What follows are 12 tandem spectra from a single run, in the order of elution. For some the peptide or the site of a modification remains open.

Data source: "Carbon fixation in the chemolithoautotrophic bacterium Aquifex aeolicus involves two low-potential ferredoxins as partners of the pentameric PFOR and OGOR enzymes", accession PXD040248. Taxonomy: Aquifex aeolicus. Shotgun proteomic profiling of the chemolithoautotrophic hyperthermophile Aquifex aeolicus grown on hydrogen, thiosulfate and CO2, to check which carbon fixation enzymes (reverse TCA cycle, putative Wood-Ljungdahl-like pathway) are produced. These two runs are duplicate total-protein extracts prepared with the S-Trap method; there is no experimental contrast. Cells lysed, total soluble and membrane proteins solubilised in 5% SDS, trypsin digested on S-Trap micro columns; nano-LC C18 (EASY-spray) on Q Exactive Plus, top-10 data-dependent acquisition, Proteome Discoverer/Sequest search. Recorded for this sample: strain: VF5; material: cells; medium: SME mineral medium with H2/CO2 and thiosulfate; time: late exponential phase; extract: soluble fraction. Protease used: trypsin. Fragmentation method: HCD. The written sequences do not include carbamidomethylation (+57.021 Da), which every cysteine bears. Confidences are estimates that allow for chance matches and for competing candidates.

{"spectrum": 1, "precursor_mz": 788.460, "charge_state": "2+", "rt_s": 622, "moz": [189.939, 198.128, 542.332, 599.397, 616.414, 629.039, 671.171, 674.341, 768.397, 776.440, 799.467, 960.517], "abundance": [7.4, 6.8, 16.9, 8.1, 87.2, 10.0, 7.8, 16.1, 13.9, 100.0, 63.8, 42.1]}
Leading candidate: no confident match

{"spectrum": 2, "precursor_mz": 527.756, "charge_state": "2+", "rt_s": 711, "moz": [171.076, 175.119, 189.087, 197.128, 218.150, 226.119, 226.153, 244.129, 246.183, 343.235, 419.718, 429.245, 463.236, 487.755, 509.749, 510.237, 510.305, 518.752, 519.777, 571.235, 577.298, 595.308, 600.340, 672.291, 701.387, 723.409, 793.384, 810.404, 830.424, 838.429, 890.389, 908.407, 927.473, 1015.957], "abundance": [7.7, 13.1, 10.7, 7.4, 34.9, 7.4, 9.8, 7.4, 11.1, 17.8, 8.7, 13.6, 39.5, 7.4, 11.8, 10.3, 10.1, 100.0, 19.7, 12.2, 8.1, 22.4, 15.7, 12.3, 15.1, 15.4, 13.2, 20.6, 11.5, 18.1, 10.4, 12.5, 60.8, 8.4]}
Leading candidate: ESDKETFAK
How sure: high
Peak assignments: 218.150 [y2] | 595.308 [y5] | 723.409 [y6] | 838.429 [y7] | 419.718 [y7²⁺] | 463.236 [y8²⁺] | 908.407 [b8] | 577.298 [y5-H2O] | 571.235 [b5-H2O] | 672.291 [b6-H2O] | 890.389 [b8-H2O] | 189.087 [a2] | 518.752 [precursor-H2O²⁺] | 244.129 [int. DK]
Likely interfering peptide: KPETPQEVK/2 at m/z 528.29, with 226.153 [b2] | 246.183 [y2] | 600.340 [y5] | 701.387 [y6] | 810.404 [b7] | 830.424 [y7]

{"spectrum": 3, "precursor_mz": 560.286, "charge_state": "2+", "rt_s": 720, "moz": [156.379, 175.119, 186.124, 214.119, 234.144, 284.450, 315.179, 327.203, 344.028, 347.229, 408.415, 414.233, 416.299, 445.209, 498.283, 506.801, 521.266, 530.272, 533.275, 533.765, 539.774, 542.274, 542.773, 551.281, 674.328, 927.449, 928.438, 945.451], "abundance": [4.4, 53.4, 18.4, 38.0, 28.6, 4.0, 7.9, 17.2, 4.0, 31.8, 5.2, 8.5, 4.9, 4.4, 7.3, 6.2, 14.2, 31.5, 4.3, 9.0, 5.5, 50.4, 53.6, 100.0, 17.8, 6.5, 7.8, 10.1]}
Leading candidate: ASRPFDRDR
How sure: low
Peak assignments: 175.119 [y1] | 315.179 [b3] | 674.328 [b6] | 945.451 [b8] | 542.274 [b5-NH3] | 927.449 [b8-H2O] | 928.438 [b8-NH3] | 551.281 [precursor-H2O²⁺]

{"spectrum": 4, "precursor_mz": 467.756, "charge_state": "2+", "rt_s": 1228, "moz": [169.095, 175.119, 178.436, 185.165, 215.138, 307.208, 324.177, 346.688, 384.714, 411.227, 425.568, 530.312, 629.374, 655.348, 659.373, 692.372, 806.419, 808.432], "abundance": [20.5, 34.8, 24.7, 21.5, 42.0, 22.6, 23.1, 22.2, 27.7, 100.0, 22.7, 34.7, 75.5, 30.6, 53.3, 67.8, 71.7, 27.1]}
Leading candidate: no reliable match

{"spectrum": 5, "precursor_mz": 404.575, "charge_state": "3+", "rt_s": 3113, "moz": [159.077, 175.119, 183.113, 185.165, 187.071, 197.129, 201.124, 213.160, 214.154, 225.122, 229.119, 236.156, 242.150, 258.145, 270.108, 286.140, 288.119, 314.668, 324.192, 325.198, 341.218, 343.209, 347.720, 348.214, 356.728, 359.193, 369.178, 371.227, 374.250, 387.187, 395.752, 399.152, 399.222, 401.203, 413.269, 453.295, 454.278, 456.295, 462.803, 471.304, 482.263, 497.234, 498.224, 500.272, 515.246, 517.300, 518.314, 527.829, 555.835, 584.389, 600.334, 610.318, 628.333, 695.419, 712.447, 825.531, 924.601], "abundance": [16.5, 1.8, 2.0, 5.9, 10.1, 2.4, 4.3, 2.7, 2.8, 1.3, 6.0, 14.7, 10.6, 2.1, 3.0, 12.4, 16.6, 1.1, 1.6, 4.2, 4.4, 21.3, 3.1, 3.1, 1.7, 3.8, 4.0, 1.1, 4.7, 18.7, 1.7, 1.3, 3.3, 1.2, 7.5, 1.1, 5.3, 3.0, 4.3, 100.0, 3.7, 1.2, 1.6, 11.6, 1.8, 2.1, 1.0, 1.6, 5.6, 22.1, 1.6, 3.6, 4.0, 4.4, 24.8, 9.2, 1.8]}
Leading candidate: unknown

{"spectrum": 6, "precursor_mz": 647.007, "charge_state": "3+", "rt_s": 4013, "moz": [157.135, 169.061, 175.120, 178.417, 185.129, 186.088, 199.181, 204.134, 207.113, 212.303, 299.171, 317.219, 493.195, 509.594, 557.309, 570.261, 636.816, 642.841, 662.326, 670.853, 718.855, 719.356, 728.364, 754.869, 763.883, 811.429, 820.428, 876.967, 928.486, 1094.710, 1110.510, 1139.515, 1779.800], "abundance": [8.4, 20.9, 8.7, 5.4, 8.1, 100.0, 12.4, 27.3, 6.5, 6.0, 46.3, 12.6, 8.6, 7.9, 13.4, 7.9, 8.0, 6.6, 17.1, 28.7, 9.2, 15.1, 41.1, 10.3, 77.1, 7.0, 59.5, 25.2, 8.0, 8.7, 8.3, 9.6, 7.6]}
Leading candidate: unassigned

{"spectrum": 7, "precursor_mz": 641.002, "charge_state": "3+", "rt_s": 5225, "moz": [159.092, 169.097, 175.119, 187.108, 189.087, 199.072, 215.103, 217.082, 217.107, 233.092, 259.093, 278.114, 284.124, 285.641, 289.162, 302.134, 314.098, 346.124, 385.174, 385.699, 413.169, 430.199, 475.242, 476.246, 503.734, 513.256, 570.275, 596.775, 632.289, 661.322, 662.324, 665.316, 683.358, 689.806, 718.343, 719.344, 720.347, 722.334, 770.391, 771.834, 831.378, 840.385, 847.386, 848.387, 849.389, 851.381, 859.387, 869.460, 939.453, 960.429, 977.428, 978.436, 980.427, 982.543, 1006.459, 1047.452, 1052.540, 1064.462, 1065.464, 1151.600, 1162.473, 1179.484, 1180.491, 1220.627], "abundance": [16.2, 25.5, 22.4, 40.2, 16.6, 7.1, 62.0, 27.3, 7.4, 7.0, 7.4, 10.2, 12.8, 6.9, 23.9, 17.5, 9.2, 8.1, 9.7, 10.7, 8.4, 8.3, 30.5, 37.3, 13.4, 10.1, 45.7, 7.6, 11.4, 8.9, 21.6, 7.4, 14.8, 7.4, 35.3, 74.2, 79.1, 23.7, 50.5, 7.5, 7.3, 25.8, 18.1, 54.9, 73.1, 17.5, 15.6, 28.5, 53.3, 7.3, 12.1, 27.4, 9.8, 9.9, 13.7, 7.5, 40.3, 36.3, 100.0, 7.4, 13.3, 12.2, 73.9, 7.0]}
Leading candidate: no confident match

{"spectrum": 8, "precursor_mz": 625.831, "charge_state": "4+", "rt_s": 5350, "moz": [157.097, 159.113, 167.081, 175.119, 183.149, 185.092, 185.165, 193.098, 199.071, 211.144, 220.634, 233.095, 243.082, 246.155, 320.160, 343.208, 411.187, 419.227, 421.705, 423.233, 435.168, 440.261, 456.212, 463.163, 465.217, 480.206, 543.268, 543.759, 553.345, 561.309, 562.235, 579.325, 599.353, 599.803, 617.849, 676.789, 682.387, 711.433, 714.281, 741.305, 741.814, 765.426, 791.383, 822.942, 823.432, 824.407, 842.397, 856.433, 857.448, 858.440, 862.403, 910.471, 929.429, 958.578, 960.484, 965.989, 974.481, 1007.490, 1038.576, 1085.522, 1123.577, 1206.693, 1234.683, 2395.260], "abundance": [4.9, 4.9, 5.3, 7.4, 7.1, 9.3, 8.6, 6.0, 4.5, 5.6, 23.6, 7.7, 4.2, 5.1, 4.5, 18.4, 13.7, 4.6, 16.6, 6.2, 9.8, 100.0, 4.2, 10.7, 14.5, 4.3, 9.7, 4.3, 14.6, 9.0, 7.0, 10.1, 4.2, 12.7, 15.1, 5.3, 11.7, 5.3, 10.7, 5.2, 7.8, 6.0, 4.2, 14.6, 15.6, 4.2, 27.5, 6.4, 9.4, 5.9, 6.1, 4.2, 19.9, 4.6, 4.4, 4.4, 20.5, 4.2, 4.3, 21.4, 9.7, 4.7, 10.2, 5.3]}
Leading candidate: unassigned

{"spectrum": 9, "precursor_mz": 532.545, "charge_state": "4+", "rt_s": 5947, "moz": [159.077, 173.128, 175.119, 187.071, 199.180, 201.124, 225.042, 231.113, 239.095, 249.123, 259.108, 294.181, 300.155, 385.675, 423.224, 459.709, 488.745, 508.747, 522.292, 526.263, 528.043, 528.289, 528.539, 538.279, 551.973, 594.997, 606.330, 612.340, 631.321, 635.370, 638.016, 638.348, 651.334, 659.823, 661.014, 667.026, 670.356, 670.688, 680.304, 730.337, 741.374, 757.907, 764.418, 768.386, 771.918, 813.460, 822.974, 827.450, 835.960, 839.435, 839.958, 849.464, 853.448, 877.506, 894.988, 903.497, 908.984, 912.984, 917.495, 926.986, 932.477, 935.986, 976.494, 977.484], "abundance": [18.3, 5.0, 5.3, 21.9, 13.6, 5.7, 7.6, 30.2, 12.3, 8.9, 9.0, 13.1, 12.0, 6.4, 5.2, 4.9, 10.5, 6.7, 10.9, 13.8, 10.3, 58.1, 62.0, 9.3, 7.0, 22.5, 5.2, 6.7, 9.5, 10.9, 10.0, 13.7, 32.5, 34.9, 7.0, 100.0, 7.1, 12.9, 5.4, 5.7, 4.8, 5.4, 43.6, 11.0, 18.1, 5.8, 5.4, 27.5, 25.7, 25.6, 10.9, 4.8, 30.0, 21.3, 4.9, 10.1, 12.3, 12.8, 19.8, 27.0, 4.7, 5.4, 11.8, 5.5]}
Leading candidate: KSEIREDVYIRPIAYFK
How sure: medium
Peak assignments: 294.181 [y2] | 528.289 [y4] | 635.370 [y10²⁺] | 594.997 [y14³⁺] | 638.016 [y15³⁺] | 667.026 [y16³⁺] | 835.960 [b14²⁺] | 917.495 [b15²⁺] | 661.014 [b16³⁺] | 827.450 [b14-NH3²⁺] | 908.984 [b15-NH3²⁺] | 528.043 [precursor-H2O⁴⁺] | 638.348 [y15³⁺ 13C]

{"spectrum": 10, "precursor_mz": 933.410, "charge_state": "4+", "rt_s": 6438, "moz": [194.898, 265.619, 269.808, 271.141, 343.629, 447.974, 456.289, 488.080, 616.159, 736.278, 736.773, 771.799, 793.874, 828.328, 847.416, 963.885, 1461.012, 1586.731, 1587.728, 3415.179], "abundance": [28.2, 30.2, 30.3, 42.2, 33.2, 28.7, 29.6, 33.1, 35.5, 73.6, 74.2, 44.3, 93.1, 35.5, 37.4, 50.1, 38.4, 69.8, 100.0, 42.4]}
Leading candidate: not identified

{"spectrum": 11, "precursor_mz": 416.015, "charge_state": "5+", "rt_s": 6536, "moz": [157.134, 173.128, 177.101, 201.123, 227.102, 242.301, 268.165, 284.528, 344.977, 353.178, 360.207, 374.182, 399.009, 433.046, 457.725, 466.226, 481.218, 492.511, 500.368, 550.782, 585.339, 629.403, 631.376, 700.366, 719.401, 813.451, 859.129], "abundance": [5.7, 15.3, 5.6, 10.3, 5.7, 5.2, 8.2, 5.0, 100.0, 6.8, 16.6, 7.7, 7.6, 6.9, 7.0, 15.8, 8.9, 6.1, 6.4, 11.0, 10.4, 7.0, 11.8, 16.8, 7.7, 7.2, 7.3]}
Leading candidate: unidentified

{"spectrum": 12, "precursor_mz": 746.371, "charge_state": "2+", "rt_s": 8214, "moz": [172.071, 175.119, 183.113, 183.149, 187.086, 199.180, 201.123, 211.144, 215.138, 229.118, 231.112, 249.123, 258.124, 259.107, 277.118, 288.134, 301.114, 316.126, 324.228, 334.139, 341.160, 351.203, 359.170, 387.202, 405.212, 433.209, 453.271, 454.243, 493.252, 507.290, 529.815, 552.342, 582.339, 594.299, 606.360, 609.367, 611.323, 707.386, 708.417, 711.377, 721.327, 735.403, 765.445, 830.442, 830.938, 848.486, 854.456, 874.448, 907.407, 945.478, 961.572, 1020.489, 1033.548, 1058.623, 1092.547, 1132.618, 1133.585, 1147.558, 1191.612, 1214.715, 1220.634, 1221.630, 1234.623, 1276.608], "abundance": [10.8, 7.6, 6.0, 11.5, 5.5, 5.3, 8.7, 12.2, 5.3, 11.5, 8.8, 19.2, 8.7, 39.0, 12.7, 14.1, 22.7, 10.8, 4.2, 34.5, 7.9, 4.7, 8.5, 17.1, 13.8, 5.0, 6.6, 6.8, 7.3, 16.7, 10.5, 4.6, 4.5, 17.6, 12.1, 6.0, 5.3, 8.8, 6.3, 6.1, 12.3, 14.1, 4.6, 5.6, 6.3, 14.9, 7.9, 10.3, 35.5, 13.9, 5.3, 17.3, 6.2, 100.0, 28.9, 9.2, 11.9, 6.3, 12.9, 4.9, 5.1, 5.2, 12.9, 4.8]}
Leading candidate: AWTLIWCELSGR
How sure: fairly high
Peak assignments: 175.119 [y1] | 721.327 [y6] | 907.407 [y7] | 1020.489 [y8] | 1133.585 [y9] | 1234.623 [y10] | 258.124 [b2] | 359.170 [b3] | 341.160 [b3-H2O] | 454.243 [b4-H2O]
Likely interfering peptide: EFGVPLIEVGVGFK/2 at m/z 745.92, with 277.118 [b2] | 334.139 [b3] | 351.203 [y3] | 433.209 [b4] | 507.290 [y5] | 606.360 [y6] | 735.403 [y7] | 848.486 [y8] | 961.572 [y9] | 1058.623 [y10] | 1214.715 [y12]